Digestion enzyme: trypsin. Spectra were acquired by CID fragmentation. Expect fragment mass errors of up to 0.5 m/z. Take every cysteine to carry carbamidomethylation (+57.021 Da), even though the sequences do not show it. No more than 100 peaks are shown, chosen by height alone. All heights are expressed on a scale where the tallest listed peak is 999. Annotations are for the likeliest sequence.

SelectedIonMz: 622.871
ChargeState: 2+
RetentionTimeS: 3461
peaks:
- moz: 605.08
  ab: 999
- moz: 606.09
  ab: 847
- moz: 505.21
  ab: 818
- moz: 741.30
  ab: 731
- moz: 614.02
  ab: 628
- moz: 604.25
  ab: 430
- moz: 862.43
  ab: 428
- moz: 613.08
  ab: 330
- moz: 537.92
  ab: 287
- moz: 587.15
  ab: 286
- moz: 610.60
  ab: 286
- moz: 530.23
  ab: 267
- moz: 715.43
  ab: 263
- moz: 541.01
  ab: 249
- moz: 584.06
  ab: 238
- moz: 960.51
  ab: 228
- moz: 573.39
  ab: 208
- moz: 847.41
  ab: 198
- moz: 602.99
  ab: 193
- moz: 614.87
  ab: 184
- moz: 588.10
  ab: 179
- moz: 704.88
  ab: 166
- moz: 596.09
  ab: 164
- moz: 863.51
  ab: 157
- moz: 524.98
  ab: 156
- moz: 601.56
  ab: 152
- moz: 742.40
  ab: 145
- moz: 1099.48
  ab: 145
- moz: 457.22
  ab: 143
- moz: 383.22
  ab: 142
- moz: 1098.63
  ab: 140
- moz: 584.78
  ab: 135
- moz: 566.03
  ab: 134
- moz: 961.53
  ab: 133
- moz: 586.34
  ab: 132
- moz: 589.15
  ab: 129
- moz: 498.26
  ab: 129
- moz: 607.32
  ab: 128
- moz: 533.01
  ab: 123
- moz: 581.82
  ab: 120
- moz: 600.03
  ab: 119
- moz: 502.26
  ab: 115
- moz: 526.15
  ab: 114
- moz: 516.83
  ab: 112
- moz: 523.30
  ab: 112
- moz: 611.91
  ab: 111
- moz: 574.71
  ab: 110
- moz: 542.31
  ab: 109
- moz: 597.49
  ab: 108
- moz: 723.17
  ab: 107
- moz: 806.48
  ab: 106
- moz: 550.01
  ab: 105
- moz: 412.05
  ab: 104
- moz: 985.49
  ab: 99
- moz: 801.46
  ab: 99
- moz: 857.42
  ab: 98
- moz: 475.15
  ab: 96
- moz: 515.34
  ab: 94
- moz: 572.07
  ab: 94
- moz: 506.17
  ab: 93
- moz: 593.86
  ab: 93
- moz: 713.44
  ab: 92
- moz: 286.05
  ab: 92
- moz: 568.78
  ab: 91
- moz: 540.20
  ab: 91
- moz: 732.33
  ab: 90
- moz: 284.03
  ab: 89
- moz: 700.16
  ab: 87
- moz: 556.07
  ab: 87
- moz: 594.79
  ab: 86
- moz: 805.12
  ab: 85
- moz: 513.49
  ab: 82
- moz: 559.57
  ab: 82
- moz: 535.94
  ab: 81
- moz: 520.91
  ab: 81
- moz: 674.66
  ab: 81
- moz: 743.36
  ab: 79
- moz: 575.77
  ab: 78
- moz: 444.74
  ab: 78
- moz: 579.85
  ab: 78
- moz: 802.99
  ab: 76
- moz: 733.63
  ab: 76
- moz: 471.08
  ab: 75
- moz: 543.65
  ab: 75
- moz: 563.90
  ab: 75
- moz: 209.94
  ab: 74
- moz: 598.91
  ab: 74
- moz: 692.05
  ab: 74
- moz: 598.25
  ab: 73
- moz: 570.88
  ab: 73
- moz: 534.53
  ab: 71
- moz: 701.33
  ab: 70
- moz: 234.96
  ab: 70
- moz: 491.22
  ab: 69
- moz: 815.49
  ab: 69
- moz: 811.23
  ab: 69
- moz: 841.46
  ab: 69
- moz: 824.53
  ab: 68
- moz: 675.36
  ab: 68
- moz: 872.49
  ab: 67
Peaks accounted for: 502.26 y4, 715.43 y7, 862.43 y8, 537.92 y10(2+), 284.03 b3, 383.22 b4, 530.23 b5, 857.42 b9, 985.49 b10, 1098.63 b11, 614.02 precursor-H2O(2+), 863.51 y8+i
Top candidate: AVLVFGGVNQLK
Est. probability: 99%
Modified residues: none; Molecular formula: C58H97N15O15; Calculated monoisotopic mass: 1243.7289 Da; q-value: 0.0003; Precursor neutral mass: 1243.727 Da; Stretches of unproven order: A1-V2, G6-V8